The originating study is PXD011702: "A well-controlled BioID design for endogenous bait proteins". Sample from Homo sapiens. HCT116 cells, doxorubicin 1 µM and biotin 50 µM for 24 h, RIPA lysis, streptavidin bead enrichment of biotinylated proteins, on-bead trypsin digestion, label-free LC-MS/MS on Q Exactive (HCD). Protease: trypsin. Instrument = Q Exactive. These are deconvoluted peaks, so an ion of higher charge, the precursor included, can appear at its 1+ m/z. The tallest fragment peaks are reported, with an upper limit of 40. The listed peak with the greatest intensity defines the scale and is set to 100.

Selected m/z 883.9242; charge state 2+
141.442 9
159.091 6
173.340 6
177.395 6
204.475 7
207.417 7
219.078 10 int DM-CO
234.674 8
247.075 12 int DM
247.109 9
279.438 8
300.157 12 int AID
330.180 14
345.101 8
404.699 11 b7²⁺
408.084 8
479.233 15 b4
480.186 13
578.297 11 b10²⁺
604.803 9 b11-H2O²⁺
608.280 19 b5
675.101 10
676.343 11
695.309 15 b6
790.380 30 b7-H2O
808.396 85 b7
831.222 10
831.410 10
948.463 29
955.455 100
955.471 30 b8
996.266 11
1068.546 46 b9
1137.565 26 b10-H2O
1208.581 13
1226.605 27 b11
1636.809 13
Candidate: HNQVESIFLSAIDMY, high
Modified residues: none | Formula: C79H119N19O25S | Calculated mass: 1765.8345 Da | Mass error: -0.4 ppm | Explained intensity: 53% | Bond coverage: 8 of 14 | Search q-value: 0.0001